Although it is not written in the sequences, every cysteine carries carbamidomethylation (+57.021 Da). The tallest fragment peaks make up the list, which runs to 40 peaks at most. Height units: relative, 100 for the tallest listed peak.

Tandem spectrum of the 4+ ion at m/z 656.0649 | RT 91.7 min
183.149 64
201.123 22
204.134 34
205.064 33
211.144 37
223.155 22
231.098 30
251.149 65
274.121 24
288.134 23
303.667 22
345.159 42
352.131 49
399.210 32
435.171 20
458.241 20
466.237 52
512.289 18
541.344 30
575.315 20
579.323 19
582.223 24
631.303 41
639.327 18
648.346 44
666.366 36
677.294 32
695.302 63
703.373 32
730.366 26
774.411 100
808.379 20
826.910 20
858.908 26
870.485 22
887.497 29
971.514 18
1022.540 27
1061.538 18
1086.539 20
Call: M(+15.99)GFTELPLTGSTFHDQIAM(+15.99)LSHR 0.99
Mods: oxidation on M1 and oxidation on M19; Chemical formula: C114H177N31O36S2; Monoisotopic mass: 2620.2414 Da; Mass error: -4.2 ppm; Bonds covered: 11 of 22; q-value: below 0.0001; Precursor neutral mass: 2620.230 Da; Residues whose order the peaks leave open: M1-G2, T4-E5, P7-L8, G10-H14, Q16-I17, A18-M19, S21-R23
Labelled peaks:
* 695.302 = b6
* 352.131 = b3
* 666.366 = y6-CH4SO
* 205.064 = b2
* 677.294 = b6-H2O
* 399.210 = y3
* 1022.540 = y9-CH4SO
* 730.366 = y6
* 858.908 = y15++
* 582.223 = b5
* 288.134 = b3-CH4SO
* 826.910 = y15-CH4SO++
* 435.171 = b4-H2O
* 808.379 = y14++
* 1086.539 = y9
* 512.289 = y4
* 971.514 = y8

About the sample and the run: Species in the dataset: Caenorhabditis elegans and Homo sapiens. The peptides come from proteins digested with trypsin. The fragmentation method was HCD, and the measurements were made on Q Exactive HF.